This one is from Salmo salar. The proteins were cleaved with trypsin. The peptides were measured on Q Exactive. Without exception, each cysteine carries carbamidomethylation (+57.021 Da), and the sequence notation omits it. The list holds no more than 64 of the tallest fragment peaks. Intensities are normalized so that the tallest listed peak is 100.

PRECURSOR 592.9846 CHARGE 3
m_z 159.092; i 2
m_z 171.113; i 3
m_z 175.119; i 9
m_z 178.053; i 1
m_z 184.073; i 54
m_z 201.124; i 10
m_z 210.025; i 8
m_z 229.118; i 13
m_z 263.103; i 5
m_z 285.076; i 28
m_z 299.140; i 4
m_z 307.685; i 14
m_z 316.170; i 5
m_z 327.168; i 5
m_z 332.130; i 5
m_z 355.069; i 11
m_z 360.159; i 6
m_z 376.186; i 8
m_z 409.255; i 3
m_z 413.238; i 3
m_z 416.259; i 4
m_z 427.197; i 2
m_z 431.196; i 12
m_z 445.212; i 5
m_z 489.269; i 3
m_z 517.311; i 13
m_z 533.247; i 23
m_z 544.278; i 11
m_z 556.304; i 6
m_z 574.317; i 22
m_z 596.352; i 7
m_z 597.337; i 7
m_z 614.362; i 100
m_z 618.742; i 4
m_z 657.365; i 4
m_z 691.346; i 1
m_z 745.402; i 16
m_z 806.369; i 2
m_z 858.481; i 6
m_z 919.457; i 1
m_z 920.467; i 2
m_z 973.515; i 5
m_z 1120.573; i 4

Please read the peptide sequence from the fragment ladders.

Given a precursor m/z of 592.9846 and a charge of 3+, the neutral mass equals 1775.932 Da.

y series | from C-terminus | start H2O + H+ (19.018):
y1 175.119: +156.101 = R
y3 416.259: +241.140 = a gap that may be L/I + Q (this step gives no order)
y4 517.311: +101.052 = T
y5 614.362: +97.051 = P
y6 745.402: +131.040 = M
y7 858.481: +113.079 = L/I
y8 973.515: +115.034 = D
y9 1120.573: +147.058 = F
Spacing between the final y ion and MH+: 656.37 = a gap that this step does not resolve

b series read N-terminus first; origin at a proton (1.007):
b2 229.118: +228.111 = a gap that may be D + L/I, or E + V, or M + P (this step gives no order)
b3 360.159: +131.041 = M
b4 431.196: +71.037 = A
b5 544.278: +113.082 = L/I
b6 657.365: +113.087 = L/I
b8 919.457: +262.092 = a gap that may be D + F, or M + M (this step gives no order)

These singly charged ions give only part of the sequence: {228.111}MALLFDLMPT{241.140}R. Leu and Ile weigh the same, so both are written L.

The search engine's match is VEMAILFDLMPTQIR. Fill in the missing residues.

228.111: VE, 228.111 by calculation
241.140: QI, 241.143 by calculation
Total: 1775.931 Da calculated, 1775.932 Da from the precursor.

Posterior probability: 99%
Identified fragments: y1 (175.119), a2 (201.124), b2 (229.118), FD internal (263.103), y5++ (307.685), MAI internal (316.170), PTQ internal (327.168), EMA internal (332.130), b3 (360.159), LFD internal (376.186), y3 (416.259), b4 (431.196), EMAI internal (445.212), ILFD internal (489.269), y4 (517.311), b5 (544.278), y5-H2O (596.352), y5-NH3 (597.337), y5 (614.362), b6 (657.365), y6 (745.402), y7 (858.481), b8 (919.457), y8 (973.515), y9 (1120.573)